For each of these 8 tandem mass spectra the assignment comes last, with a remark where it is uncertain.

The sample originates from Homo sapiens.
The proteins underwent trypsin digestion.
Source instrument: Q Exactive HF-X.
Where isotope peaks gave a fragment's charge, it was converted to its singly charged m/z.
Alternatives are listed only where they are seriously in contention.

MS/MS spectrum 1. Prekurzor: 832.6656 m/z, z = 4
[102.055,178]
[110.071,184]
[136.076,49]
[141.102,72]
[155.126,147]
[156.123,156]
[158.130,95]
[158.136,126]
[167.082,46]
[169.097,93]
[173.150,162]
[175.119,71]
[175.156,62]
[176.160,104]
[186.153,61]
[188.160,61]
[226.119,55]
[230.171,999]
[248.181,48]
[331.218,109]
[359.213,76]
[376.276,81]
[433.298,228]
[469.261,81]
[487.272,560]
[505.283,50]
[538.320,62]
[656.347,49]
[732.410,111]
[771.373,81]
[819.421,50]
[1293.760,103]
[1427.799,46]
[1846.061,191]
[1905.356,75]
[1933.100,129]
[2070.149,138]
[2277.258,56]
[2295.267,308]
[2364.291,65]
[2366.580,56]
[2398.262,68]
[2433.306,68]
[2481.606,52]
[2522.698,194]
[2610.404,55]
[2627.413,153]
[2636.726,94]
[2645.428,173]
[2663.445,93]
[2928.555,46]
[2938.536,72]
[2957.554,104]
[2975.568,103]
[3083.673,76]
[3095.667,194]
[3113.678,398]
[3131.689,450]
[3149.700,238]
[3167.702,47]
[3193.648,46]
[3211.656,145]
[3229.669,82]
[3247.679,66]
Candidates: {"[TMT6plex]-TSSPPS[Phospho]S[Phospho]PQHSPALRDFGK[TMT6plex]PSDGK[TMT6plex]": "unlikely", "[TMT6plex]-TSSPPSS[Phospho]PQHS[Phospho]PALRDFGK[TMT6plex]PSDGK[TMT6plex]": "unlikely", "[TMT6plex]-TSS[Phospho]PPSS[Phospho]PQHSPALRDFGK[TMT6plex]PSDGK[TMT6plex]": "unlikely", "[TMT6plex]-TSSPPS[Phospho]SPQHS[Phospho]PALRDFGK[TMT6plex]PSDGK[TMT6plex]": "unlikely"}
These differ only in where the modification sits.
What each peak is, taking the likeliest candidate:
y(1) 376.276
y(2) 433.298
y(5) 732.410
y(8) 1293.760
y(13) 1846.061
y(14) 1933.100
y(15) 2070.149
y(17) 2295.267
b(1) 331.218
b(3) 505.283
y(17)-H2O 2277.258
y(18)-H3PO4 2364.291
b(3)-H2O 487.272
immonium H 110.071
whole tag 230.171

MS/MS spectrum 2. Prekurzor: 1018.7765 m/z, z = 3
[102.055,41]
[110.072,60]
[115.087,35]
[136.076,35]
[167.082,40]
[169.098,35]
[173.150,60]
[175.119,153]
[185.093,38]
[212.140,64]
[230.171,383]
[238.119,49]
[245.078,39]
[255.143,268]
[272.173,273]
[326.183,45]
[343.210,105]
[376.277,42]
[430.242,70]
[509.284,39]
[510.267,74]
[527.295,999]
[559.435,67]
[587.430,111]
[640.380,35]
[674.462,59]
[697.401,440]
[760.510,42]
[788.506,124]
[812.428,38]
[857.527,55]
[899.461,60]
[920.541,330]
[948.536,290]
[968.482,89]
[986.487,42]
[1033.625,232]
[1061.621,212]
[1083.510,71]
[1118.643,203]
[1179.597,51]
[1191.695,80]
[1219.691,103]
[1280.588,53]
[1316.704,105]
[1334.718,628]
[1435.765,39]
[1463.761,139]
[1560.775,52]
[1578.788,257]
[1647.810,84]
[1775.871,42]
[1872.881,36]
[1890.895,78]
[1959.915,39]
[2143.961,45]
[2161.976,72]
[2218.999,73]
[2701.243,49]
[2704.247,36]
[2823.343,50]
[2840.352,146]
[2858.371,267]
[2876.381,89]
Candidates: {"[TMT6plex]-K[TMT6plex]SNC[Carbamidomethyl]LGTDEDS[Phospho]QDS[Phospho]SDGIPSAPR": "confident"}
Protein's organism: Homo sapiens | Order taken from the database: S11-S14
What each peak is:
y(1) 175.119
y(2) 272.173
y(3) 343.210
y(4) 430.242
y(5) 527.295
y(6) 640.380
y(7) 697.401
y(8) 812.428
y(9) 899.461
b(1) 587.430
b(2) 674.462
b(3) 788.506
b(4) 948.536
b(5) 1061.621
b(6) 1118.643
b(7) 1219.691
b(8) 1334.718
b(9) 1463.761
b(10) 1578.788
y(2)-NH3 255.143
y(3)-NH3 326.183
y(5)-H2O 509.284
y(5)-NH3 510.267
y(10)-H3PO4 968.482
y(11)-H3PO4 1083.510
b(8)-H2O 1316.704
b(10)-H2O 1560.775
b(11)-H3PO4 1647.810
b(12)-H3PO4 1775.871
b(13)-H3PO4 1890.895
a(1) 559.435
a(3) 760.510
a(4) 920.541
a(5) 1033.625
a(7) 1191.695
a(9) 1435.765
int PS-H2O 167.082
int AP 169.098
int PS 185.093
int DE 245.078
immonium E 102.055
whole tag 230.171

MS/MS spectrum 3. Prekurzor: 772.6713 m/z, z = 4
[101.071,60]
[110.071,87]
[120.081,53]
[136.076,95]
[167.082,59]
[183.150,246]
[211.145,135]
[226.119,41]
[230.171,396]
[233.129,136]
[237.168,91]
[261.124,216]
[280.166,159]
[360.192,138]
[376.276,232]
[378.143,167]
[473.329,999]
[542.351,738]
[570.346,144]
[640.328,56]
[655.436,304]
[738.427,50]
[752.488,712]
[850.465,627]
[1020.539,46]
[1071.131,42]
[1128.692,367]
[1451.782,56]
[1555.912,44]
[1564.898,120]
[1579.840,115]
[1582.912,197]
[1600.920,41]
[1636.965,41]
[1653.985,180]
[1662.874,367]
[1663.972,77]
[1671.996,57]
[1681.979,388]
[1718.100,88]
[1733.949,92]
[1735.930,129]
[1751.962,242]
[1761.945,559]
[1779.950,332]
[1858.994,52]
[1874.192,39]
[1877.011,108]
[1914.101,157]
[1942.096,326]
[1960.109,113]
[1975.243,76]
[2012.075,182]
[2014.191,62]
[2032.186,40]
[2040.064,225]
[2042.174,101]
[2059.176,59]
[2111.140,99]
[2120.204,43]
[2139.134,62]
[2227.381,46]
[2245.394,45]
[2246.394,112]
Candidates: {"[TMT6plex]-QSTK[TMT6plex]RS[Phospho]PQQTVPYVVPLS[Phospho]PK[TMT6plex]": "likely", "[TMT6plex]-QS[Phospho]TK[TMT6plex]RSPQQTVPYVVPLS[Phospho]PK[TMT6plex]": "unlikely", "[TMT6plex]-QST[Phospho]K[TMT6plex]RSPQQTVPYVVPLS[Phospho]PK[TMT6plex]": "unlikely"}
These differ only in where the modification sits.
Protein's organism: Homo sapiens
What each peak is, taking the likeliest candidate:
y(1) 376.276
y(2) 473.329
y(2)++ 237.168
y(3) 640.328
y(5) 850.465
b(8) 1451.782
b(9) 1579.840
b(11) 1779.950
b(12) 1877.011
b(13) 2040.064
b(13)++ 1020.539
b(14) 2139.134
y(3)-H3PO4 542.351
y(4)-H3PO4 655.436
y(5)-H3PO4 752.488
b(6)-H3PO4 1128.692
b(10)-H3PO4 1582.912
b(10)-H2O 1662.874
b(11)-H3PO4 1681.979
b(11)-H2O 1761.945
b(12)-H2O 1858.994
b(13)-H3PO4 1942.096
a(11) 1751.962
a(13) 2012.075
a(14) 2111.140
int PL-CO 183.150
int PL 211.145
int PQ 226.119
int PY-CO 233.129
int PY 261.124
int VPY 360.192
int PLS[Phospho] 378.143
immonium Q 101.071
immonium Y 136.076
whole tag 230.171

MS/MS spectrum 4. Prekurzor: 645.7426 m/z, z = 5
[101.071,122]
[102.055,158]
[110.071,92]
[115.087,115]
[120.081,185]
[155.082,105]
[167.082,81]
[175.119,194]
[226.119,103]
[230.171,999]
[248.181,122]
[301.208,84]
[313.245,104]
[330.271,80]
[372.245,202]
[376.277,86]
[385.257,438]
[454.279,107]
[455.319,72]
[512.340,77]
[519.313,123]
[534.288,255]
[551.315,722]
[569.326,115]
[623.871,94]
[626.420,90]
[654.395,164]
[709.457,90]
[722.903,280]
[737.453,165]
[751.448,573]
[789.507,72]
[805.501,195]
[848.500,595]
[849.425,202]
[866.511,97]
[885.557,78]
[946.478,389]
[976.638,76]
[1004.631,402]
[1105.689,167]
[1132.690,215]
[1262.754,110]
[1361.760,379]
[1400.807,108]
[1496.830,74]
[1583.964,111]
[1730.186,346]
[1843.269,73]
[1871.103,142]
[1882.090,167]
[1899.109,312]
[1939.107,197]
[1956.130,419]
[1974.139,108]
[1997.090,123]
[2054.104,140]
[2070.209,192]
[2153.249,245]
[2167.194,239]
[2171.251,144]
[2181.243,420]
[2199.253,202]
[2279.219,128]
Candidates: {"[TMT6plex]-AAFQK[TMT6plex]QNDT[Phospho]PK[TMT6plex]GPQPPTVS[Phospho]PIR": "confident"}
Protein's organism: Homo sapiens | Order taken from the database: Q4-K5, T9-K11, P13-Q14, P16-S19, P20-I21
What each peak is:
y(1) 175.119
y(3) 385.257
y(7) 849.425
y(8) 946.478
b(1) 301.208
b(2) 372.245
b(3) 519.313
b(5) 1004.631
b(6) 1132.690
b(7)++ 623.871
b(8) 1361.760
b(11) 1997.090
b(12) 2054.104
b(14) 2279.219
y(4)-H3PO4 454.279
y(6)-H3PO4 654.395
y(7)-H3PO4 751.448
y(8)-H3PO4 848.500
b(9)-H3PO4++ 722.903
b(11)-H3PO4 1899.109
b(12)-H3PO4 1956.130
b(14)-H3PO4 2181.243
a(5) 976.638
int GP 155.082
int PQ 226.119
int PK[TMT6plex] 455.319
int PK[TMT6plex]G 512.340
int PK[TMT6plex]GPQ 737.453
immonium Q 101.071
immonium F 120.081
whole tag 230.171

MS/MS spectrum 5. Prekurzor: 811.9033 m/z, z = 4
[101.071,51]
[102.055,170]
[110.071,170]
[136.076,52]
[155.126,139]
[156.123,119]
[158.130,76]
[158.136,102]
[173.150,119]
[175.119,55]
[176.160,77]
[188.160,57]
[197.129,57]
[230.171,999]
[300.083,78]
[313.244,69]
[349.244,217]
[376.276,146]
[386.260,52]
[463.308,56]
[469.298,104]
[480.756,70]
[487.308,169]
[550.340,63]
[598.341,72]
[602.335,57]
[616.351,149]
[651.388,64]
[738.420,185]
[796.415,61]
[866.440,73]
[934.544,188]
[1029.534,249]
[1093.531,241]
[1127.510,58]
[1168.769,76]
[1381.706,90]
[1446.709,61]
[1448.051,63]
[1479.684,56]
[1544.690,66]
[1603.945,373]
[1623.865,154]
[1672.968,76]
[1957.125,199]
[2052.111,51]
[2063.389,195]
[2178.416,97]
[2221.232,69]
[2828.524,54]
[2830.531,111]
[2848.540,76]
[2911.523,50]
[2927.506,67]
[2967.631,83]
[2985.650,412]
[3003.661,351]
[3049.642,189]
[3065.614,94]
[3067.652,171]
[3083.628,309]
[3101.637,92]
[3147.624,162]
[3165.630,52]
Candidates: {"[TMT6plex]-FM[Oxidation]EQSRS[Phospho]PSVS[Phospho]PSK[TMT6plex]QPVSTSSK[TMT6plex]": "possible", "[TMT6plex]-FM[Oxidation]EQS[Phospho]RSPSVS[Phospho]PSK[TMT6plex]QPVSTSSK[TMT6plex]": "unlikely"}
These differ only in where the modification sits.
What each peak is, taking the likeliest candidate:
y(1) 376.276
y(2) 463.308
y(3) 550.340
y(4) 651.388
y(5) 738.420
y(7) 934.544
y(11) 1603.945
y(12)-H3PO4 1672.968
b(7)-H3PO4 1093.531
b(7)-CH4SO 1127.510
a(1) 349.244
immonium Q 101.071
immonium E 102.055
whole tag 230.171

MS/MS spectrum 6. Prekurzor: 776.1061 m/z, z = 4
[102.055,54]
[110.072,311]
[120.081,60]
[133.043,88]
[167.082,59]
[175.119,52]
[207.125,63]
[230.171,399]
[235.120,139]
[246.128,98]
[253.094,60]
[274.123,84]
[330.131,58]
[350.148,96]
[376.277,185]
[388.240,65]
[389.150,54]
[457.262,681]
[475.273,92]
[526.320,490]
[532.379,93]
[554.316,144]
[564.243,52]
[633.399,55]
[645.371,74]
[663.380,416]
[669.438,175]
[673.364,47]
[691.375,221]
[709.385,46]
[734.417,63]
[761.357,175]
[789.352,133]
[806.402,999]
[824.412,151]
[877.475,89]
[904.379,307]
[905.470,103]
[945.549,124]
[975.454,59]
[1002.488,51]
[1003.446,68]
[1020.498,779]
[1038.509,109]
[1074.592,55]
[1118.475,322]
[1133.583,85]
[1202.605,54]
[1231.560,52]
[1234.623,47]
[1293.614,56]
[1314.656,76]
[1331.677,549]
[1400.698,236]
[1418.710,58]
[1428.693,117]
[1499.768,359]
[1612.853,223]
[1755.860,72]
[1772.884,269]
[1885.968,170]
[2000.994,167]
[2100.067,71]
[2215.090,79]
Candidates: {"[TMT6plex]-SAS[Phospho]PHDVDLC[Carbamidomethyl]LVS[Phospho]PC[Carbamidomethyl]EFEHRK[TMT6plex]": "confident"}
Protein's organism: Homo sapiens | Order taken from the database: S1-A2, S3-H5, C10-S13, F17-E18
What each peak is:
y(1) 376.277
y(2) 532.379
y(3) 669.438
y(5) 945.549
y(6) 1074.592
y(7) 1234.623
y(8) 1331.677
b(2) 388.240
b(5) 789.352
b(6) 904.379
b(7) 1003.446
b(8) 1118.475
b(9) 1231.560
y(8)-NH3 1314.656
y(9)-H3PO4 1400.698
y(10)-H3PO4 1499.768
y(11)-H3PO4 1612.853
y(12)-H3PO4 1772.884
y(13)-H3PO4 1885.968
y(14)-H3PO4 2000.994
y(15)-H3PO4 2100.067
y(16)-H3PO4 2215.090
b(3)-H3PO4 457.262
b(4)-H3PO4 554.316
b(5)-H3PO4 691.375
b(6)-H3PO4 806.402
b(7)-H3PO4 905.470
b(8)-H3PO4 1020.498
b(9)-H3PO4 1133.583
b(10)-H3PO4 1293.614
a(5) 761.357
a(7) 975.454
int PH-CO 207.125
int PH 235.120
int LC[Carbamidomethyl]-CO 246.128
int HD 253.094
int LC[Carbamidomethyl] 274.123
int DVD 330.131
int PHD 350.148
int DLC[Carbamidomethyl] 389.150
int PHDVD 564.243
immonium E 102.055
immonium H 110.072
immonium F 120.081
immonium C(cam) 133.043
whole tag 230.171

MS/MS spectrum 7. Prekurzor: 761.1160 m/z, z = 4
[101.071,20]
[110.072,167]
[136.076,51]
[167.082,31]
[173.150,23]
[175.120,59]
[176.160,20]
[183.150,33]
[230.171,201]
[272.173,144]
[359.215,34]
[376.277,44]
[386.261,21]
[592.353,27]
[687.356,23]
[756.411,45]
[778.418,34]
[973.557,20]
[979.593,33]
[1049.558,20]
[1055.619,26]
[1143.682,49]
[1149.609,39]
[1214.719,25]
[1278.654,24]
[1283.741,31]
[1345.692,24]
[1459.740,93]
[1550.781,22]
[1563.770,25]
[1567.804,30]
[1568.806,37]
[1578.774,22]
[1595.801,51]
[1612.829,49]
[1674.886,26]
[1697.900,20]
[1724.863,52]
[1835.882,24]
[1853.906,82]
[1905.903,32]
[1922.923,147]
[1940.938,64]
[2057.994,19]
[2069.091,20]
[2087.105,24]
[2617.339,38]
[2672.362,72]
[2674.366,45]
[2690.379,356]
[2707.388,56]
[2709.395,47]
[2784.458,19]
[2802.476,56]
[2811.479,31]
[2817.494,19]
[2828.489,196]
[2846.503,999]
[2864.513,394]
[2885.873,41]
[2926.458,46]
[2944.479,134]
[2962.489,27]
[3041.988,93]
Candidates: {"[TMT6plex]-ELNAEK[TMT6plex]AS[Phospho]T[Phospho]NSETNRGESEK[TMT6plex]": "possible", "[TMT6plex]-ELNAEK[TMT6plex]AS[Phospho]TNS[Phospho]ETNRGESEK[TMT6plex]": "unlikely", "[TMT6plex]-ELNAEK[TMT6plex]AST[Phospho]NS[Phospho]ETNRGESEK[TMT6plex]": "unlikely"}
These differ only in where the modification sits.
Protein's organism: Homo sapiens
What each peak is, taking the likeliest candidate:
y(1) 376.277
y(3) 592.353
y(5) 778.418
y(8) 1149.609
y(9) 1278.654
b(1) 359.215
b(6) 1143.682
b(7) 1214.719
b(8)-H3PO4 1283.741
whole tag 230.171

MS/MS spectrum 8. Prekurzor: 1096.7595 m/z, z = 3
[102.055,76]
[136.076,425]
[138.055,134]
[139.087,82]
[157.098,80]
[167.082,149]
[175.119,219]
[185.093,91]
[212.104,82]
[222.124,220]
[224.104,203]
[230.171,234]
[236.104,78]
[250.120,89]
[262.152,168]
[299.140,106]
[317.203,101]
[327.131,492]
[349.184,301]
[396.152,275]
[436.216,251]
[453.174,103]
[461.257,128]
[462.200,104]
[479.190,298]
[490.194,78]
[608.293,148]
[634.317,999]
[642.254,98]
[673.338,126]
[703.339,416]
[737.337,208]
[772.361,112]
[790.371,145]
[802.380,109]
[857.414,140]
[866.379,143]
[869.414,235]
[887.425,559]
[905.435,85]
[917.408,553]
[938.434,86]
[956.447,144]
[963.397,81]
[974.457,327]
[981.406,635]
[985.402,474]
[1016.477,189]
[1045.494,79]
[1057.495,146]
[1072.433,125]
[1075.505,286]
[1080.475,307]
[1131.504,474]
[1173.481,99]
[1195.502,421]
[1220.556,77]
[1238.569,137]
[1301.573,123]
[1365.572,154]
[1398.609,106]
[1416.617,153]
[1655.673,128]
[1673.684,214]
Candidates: {"[TMT6plex]-SGSM[Oxidation]EEDVDTS[Phospho]PGGDYYTSPSS[Phospho]PTSSSR": "probable", "[TMT6plex]-SGSM[Oxidation]EEDVDT[Phospho]SPGGDYYTSPSS[Phospho]PTSSSR": "unlikely"}
These differ only in where the modification sits.
Protein's organism: Homo sapiens | Order taken from the database: G2-S3, T10-Y17, P20-S22, P23-T24
What each peak is, taking the likeliest candidate:
y(1) 175.119
y(2) 262.152
y(3) 349.184
y(4) 436.216
y(6) 634.317
y(9) 985.402
y(10) 1072.433
y(11) 1173.481
b(1) 317.203
b(3) 461.257
b(4) 608.293
b(5) 737.337
b(6) 866.379
b(7) 981.406
b(8) 1080.475
b(9) 1195.502
y(7)-H3PO4 703.339
y(8)-H3PO4 790.371
y(9)-H3PO4 887.425
y(10)-H3PO4 974.457
y(11)-H3PO4 1075.505
y(12)-H3PO4 1238.569
b(5)-CH4SO 673.338
b(6)-CH4SO 802.380
b(7)-CH4SO 917.408
b(7)-H2O 963.397
b(8)-CH4SO 1016.477
b(9)-CH4SO 1131.504
b(11)-H3PO4 1365.572
int SP-CO 157.098
int SP-H2O 167.082
int SP 185.093
int PGG 212.104
int PGGD 327.131
int PGGDY 490.194
immonium E 102.055
immonium Y 136.076
whole tag 230.171